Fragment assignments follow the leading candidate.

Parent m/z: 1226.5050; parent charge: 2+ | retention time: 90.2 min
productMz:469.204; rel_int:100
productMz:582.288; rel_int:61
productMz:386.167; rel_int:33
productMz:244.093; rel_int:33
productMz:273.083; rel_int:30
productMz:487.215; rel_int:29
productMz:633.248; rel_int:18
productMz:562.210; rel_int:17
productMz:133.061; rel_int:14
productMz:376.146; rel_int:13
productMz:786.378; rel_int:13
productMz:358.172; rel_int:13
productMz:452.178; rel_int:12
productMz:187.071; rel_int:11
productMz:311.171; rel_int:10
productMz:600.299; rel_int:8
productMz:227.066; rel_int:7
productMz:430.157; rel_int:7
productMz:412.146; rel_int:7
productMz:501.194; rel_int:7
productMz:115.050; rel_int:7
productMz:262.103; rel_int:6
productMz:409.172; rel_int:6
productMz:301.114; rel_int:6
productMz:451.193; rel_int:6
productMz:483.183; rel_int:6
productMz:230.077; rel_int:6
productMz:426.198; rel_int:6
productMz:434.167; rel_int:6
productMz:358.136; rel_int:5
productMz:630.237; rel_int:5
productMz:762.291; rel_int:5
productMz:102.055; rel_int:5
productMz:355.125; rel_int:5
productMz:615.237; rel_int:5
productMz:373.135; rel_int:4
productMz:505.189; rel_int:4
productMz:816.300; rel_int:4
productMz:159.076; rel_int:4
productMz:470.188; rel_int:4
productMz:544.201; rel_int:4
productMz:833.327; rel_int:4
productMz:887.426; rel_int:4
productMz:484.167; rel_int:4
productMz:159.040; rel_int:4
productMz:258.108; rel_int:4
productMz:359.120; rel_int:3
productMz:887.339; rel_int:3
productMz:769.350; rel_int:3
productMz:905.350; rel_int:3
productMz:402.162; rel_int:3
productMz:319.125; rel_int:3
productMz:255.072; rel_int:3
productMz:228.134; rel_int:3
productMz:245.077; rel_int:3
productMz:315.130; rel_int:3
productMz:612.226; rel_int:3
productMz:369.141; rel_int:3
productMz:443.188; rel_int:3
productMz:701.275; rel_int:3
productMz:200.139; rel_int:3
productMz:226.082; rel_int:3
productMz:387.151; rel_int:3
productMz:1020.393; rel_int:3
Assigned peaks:
133.06: y1
262.10: y2
319.13: y3
376.15: y4
505.19: y5
562.21: y6
633.25: y7
762.29: y8
833.33: y9
159.04: b1
273.08: b2
386.17: b3
487.22: b4
600.30: b5
786.38: b6
887.43: b7
115.05: y1-H2O
244.09: y2-H2O
245.08: y2-NH3
301.11: y3-H2O
358.14: y4-H2O
359.12: y4-NH3
544.20: y6-H2O
615.24: y7-H2O
816.30: y9-NH3
255.07: b2-H2O
369.14: b3-NH3
469.20: b4-H2O
470.19: b4-NH3
582.29: b5-H2O
769.35: b6-NH3
358.17: a3
159.08: internal-GE-CO
187.07: internal-GE
200.14: internal-NL-CO
228.13: internal-NL
258.11: internal-EAG
315.13: internal-AGEG
373.14: internal-GDEA
387.15: internal-EAGE
402.16: internal-DTQG
430.16: internal-QGDE
102.06: immonium E
Peptide call: [Carbamyl]-DNLTLWTSDTQGDEAEAGEGGEN - confident
Calculated monoisotopic mass: 2450.9946 Da | Precursor error: +0.3 ppm | Intensity explained: 82% | Organism: Homo sapiens | Measured neutral mass: 2450.995 Da | Stretches of unproven order: S8-E14

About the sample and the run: The specimen is from Homo sapiens. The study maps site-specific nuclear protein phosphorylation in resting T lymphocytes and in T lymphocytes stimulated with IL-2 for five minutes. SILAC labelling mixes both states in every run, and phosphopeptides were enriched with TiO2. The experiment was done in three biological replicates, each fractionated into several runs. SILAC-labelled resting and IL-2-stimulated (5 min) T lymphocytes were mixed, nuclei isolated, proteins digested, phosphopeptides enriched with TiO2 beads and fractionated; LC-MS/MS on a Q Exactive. Fragmentation type: HCD.